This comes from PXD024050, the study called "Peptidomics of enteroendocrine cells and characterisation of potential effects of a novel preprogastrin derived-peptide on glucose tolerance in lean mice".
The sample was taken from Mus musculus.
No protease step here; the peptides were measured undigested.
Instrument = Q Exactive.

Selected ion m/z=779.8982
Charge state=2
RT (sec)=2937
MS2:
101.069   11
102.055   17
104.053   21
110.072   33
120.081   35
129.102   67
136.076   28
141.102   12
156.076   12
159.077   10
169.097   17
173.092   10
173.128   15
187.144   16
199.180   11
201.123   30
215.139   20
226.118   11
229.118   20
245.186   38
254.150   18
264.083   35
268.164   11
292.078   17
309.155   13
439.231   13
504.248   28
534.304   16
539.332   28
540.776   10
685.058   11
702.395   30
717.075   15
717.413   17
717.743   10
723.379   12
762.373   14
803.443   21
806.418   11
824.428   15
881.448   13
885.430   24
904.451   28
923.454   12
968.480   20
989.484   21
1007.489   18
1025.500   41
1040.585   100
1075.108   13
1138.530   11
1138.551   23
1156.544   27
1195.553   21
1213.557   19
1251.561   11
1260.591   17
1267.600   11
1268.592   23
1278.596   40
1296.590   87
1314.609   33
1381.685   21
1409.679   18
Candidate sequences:
- LTHSLGGGTGSGMGTLL (very strong)
Calculated monoisotopic mass: 1557.7821 Da | Error: -0.2 ppm | Bond coverage: 11 of 16 | Measured neutral mass: 1557.782 Da | Order taken from the database: L1-T2, H3-S4
Assigned peaks: 245.186 y2+ +LL, 1007.489 y12+, 215.139 b2+ +LT, 439.231 b4+ +HS, 723.379 b8+, 824.428 b9+ +T, 881.448 b10+ +G, 968.480 b11+ +S, 1025.500 b12+ +G, 1156.544 b13+ +M, 1213.557 b14+ +G, 1314.609 b15+ +T, 989.484 y12-H2O+, 806.418 b9-H2O+, 504.248 b12-H2O++, 1138.530 b13-H2O+, 1195.553 b14-H2O+, 1296.590 b15-H2O+, 1409.679 b16-H2O+, 187.144 a2+, 104.053 immonium M, 110.072 immonium H